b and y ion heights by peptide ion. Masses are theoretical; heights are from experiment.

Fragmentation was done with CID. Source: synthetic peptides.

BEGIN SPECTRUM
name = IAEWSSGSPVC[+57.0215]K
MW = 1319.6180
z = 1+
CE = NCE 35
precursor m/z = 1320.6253
1007.461 999 = y9
503.265 869 = y4
821.382 579 = y8
734.350 440 = y7
1136.504 440 = y10
647.318 280 = y6
1014.489 230 = b10
1174.520 150 = b11
590.297 130 = y5
818.368 130 = b8
1207.541 120 = y11
406.212 30 = y3
500.250 20 = b4
674.314 20 = b6
END SPECTRUM

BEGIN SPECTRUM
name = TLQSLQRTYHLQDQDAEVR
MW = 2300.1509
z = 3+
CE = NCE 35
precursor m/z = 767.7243
1014.493 999 = b17++
960.438 493 = y8
914.453 469 = b15++
614.825 456 = b10++
1091.584 444 = b9
979.988 395 = y16++
1044.017 370 = y17++
1073.522 345 = y9
474.267 333 = y4
792.910 333 = b13++
605.794 321 = y10++
832.380 308 = y7
717.353 296 = y6
735.397 296 = b12++
671.372 284 = b6
274.187 259 = y2
815.900 210 = y13++
737.850 197 = y12++
936.472 160 = y15++
589.294 111 = y5
546.296 99 = b9++
928.521 99 = b8
949.971 99 = b16++
687.326 86 = y11++
879.930 86 = y14++
430.230 74 = b4
537.265 74 = y9++
1064.027 74 = b18++
1228.643 74 = b10
543.314 62 = b5
403.230 49 = y3
1341.727 49 = b11
480.723 37 = y8++
827.473 37 = b7
856.939 37 = b14++
1210.581 37 = y10
416.693 25 = y7++
464.764 25 = b8++
343.198 12 = b3
359.180 12 = y6++
1469.786 12 = b12
END SPECTRUM

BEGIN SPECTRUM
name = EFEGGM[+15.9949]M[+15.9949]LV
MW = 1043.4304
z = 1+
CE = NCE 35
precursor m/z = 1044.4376
927.359 999 = b8
768.327 403 = y7
639.284 322 = y6
520.204 258 = b5
814.275 177 = b7
525.241 97 = y4
667.239 97 = b6
378.206 64 = y3
582.263 64 = y5
915.395 48 = y8
END SPECTRUM

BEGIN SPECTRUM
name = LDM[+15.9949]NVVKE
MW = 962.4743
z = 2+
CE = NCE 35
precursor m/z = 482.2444
276.155 999 = y2
688.333 969 = b6
474.292 529 = y4
375.224 480 = y3
589.265 480 = b5
735.371 390 = y6
850.398 240 = y7
816.428 230 = b7
588.335 210 = y5
376.154 190 = b3
229.118 160 = b2
148.060 150 = y1
425.702 140 = y7++
368.189 130 = y6++
408.718 60 = b7++
490.197 30 = b4
END SPECTRUM

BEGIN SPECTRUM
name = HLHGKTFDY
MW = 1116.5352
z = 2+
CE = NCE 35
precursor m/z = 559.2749
468.738 999 = b8++
867.400 939 = y7
251.150 599 = b2
730.341 250 = y6
490.745 220 = y8++
223.119 180 = b4++
411.224 90 = b7++
434.203 90 = y7++
545.224 90 = y4
821.442 70 = b7
936.469 70 = b8
182.081 60 = y1
297.108 60 = y2
388.209 60 = b3
573.326 60 = b5
674.373 60 = b6
673.319 50 = y5
980.484 50 = y8
444.177 40 = y3
445.231 40 = b4
337.690 20 = b6++
365.674 10 = y6++
END SPECTRUM

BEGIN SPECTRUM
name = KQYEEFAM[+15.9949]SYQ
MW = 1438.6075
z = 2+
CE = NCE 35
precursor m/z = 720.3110
1293.546 999 = b10
1043.450 639 = b8
647.276 490 = b10++
825.378 460 = b6
678.309 430 = b5
896.415 390 = b7
615.244 370 = y5
762.313 320 = y6
1130.482 300 = b9
544.207 250 = y4
397.172 190 = y3
549.267 170 = b4
891.355 160 = y7
310.140 130 = y2
1020.398 90 = y8
1183.461 80 = y9
420.224 70 = b3
522.229 40 = b8++
565.745 30 = b9++
1311.520 20 = y10
257.161 10 = b2
END SPECTRUM

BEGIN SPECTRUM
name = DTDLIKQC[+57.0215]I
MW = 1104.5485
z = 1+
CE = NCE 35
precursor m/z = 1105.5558
814.430 999 = b7
548.286 639 = y4
558.277 460 = b5
974.461 460 = b8
990.529 460 = y8
445.193 340 = b4
774.454 310 = y6
661.370 170 = y5
332.109 100 = b3
889.481 100 = y7
686.372 60 = b6
420.191 40 = y3
END SPECTRUM